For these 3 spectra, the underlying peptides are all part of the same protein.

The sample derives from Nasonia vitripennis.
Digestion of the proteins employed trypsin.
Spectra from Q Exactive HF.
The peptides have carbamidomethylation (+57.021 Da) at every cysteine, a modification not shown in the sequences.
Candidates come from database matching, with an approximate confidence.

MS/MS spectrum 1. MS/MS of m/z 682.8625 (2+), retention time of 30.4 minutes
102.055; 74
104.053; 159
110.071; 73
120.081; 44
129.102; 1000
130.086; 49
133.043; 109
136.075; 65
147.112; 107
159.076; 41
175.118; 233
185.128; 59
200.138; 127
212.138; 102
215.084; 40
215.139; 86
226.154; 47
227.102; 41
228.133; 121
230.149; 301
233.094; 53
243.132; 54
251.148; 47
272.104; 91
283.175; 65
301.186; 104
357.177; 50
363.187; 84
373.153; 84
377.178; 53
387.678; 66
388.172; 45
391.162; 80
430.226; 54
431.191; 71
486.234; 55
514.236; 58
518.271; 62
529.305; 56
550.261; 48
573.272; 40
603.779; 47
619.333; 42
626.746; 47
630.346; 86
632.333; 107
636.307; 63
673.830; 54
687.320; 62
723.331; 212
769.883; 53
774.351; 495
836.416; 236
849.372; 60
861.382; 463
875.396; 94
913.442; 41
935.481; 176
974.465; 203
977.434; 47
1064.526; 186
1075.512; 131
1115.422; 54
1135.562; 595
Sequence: TKAEVISCLSEK 0.90
Fragment ions:
102.055; 74 = E immonium
104.053; 159 = ?
110.071; 73 = ?
120.081; 44 = ?
129.102; 1000 = y1-H2O
130.086; 49 = y1-NH3
133.043; 109 = C(cam) immonium
136.075; 65 = ?
147.112; 107 = y1
159.076; 41 = ?
175.118; 233 = ?
185.128; 59 = ?
200.138; 127 = ?
212.138; 102 = b2-H2O
215.084; 40 = ?
215.139; 86 = ?
226.154; 47 = ?
227.102; 41 = ?
228.133; 121 = ?
230.149; 301 = b2
233.094; 53 = ?
243.132; 54 = ?
251.148; 47 = ?
272.104; 91 = ?
283.175; 65 = b3-H2O
301.186; 104 = b3
357.177; 50 = ?
363.187; 84 = y3
373.153; 84 = ?
377.178; 53 = ?
387.678; 66 = ?
388.172; 45 = ?
391.162; 80 = ?
430.226; 54 = b4
431.191; 71 = ?
486.234; 55 = ?
514.236; 58 = ?
518.271; 62 = ?
529.305; 56 = ?
550.261; 48 = ?
573.272; 40 = ?
603.779; 47 = ?
619.333; 42 = ?
626.746; 47 = ?
630.346; 86 = ?
632.333; 107 = y11 2+
636.307; 63 = ?
673.830; 54 = ?
687.320; 62 = ?
723.331; 212 = y6
769.883; 53 = ?
774.351; 495 = ?
836.416; 236 = y7
849.372; 60 = ?
861.382; 463 = ?
875.396; 94 = ?
913.442; 41 = ?
935.481; 176 = y8
974.465; 203 = ?
977.434; 47 = ?
1064.526; 186 = y9
1075.512; 131 = ?
1115.422; 54 = ?
1135.562; 595 = y10
Probable co-eluting peptide: GTMTLSPYHSDR, charge 2, m/z 682.82; its peaks: b2 159.076, y1 175.118, y3 377.178, b4 391.162, y4 514.236, y6 774.351, y7 861.382, y8 974.465, y9 1075.512

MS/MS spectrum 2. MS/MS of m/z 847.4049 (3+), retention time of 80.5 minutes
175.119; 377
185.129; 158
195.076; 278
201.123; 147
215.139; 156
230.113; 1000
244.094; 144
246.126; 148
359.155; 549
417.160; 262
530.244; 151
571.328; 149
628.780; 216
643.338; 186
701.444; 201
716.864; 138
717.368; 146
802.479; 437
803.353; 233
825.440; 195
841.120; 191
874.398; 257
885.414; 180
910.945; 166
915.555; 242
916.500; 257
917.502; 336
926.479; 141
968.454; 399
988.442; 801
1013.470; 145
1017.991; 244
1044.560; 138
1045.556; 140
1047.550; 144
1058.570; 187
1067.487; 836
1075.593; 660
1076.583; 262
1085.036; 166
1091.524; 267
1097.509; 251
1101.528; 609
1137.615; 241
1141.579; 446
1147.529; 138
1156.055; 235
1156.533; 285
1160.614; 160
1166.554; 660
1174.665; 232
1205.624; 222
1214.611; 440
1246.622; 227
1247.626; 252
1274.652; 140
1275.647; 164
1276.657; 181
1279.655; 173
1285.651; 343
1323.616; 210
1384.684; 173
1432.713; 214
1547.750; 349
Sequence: TQEFVDSSVDFALLNACHTMVR 0.99
Fragment ions:
175.119; 377 = y1
185.129; 158 = ?
195.076; 278 = ?
201.123; 147 = ?
215.139; 156 = ?
230.113; 1000 = b2
244.094; 144 = ?
246.126; 148 = ?
359.155; 549 = b3
417.160; 262 = ?
530.244; 151 = ?
571.328; 149 = ?
628.780; 216 = ?
643.338; 186 = y5
701.444; 201 = ?
716.864; 138 = y12 2+
717.368; 146 = y12 2+ M+1
802.479; 437 = ?
803.353; 233 = ?
825.440; 195 = ?
841.120; 191 = ?
874.398; 257 = y7
885.414; 180 = ?
910.945; 166 = y16 2+
915.555; 242 = ?
916.500; 257 = ?
917.502; 336 = ?
926.479; 141 = ?
968.454; 399 = y17 2+
988.442; 801 = y8
1013.470; 145 = ?
1017.991; 244 = y18 2+
1044.560; 138 = ?
1045.556; 140 = ?
1047.550; 144 = ?
1058.570; 187 = ?
1067.487; 836 = ?
1075.593; 660 = ?
1076.583; 262 = ?
1085.036; 166 = ?
1091.524; 267 = y19 2+
1097.509; 251 = ?
1101.528; 609 = y9
1137.615; 241 = ?
1141.579; 446 = ?
1147.529; 138 = y20-NH3 2+
1156.055; 235 = y20 2+
1156.533; 285 = ?
1160.614; 160 = ?
1166.554; 660 = ?
1174.665; 232 = ?
1205.624; 222 = ?
1214.611; 440 = y10
1246.622; 227 = ?
1247.626; 252 = ?
1274.652; 140 = ?
1275.647; 164 = ?
1276.657; 181 = ?
1279.655; 173 = ?
1285.651; 343 = y11
1323.616; 210 = ?
1384.684; 173 = ?
1432.713; 214 = y12
1547.750; 349 = y13

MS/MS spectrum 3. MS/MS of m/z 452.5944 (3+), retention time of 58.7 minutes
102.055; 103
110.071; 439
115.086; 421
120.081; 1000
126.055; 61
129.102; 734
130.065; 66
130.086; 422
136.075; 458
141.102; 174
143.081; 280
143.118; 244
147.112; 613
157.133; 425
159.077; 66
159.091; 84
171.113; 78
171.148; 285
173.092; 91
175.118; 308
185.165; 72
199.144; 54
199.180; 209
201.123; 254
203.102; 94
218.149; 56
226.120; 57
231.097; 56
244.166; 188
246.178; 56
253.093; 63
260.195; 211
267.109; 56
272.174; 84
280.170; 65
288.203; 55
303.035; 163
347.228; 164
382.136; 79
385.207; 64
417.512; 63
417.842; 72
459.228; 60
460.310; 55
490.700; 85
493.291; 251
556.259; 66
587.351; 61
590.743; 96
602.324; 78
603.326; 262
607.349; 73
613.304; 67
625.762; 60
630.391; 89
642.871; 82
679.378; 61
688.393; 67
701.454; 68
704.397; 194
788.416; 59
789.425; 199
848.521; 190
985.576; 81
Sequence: AAVEHFQLISLK 0.99
Fragment ions:
102.055; 103 = E immonium
110.071; 439 = H immonium
115.086; 421 = a2
120.081; 1000 = F immonium
126.055; 61 = ?
129.102; 734 = y1-H2O
130.065; 66 = ?
130.086; 422 = y1-NH3
136.075; 458 = ?
141.102; 174 = ?
143.081; 280 = b2
143.118; 244 = ?
147.112; 613 = y1
157.133; 425 = ?
159.077; 66 = ?
159.091; 84 = ?
171.113; 78 = ?
171.148; 285 = ?
173.092; 91 = ?
175.118; 308 = ?
185.165; 72 = ?
199.144; 54 = ?
199.180; 209 = ?
201.123; 254 = ?
203.102; 94 = ?
218.149; 56 = ?
226.120; 57 = ?
231.097; 56 = ?
244.166; 188 = ?
246.178; 56 = ?
253.093; 63 = ?
260.195; 211 = y2
267.109; 56 = ?
272.174; 84 = ?
280.170; 65 = ?
288.203; 55 = ?
303.035; 163 = ?
347.228; 164 = y3
382.136; 79 = ?
385.207; 64 = ?
417.512; 63 = ?
417.842; 72 = ?
459.228; 60 = ?
460.310; 55 = y4
490.700; 85 = ?
493.291; 251 = y8 2+
556.259; 66 = ?
587.351; 61 = ?
590.743; 96 = ?
602.324; 78 = ?
603.326; 262 = ?
607.349; 73 = y10 2+
613.304; 67 = ?
625.762; 60 = ?
630.391; 89 = ?
642.871; 82 = y11 2+
679.378; 61 = ?
688.393; 67 = ?
701.454; 68 = y6
704.397; 194 = ?
788.416; 59 = ?
789.425; 199 = ?
848.521; 190 = y7
985.576; 81 = y8

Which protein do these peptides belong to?
Golgi apparatus protein 1 (A0A7M7H793).

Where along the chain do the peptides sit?
AAVEHFQLISLK (701-712), TKAEVISCLSEK (737-748), TQEFVDSSVDFALLNACHTMVR (832-853).

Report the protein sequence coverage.
The sequence coverage is 46 of 1142 residues, equal to 4%.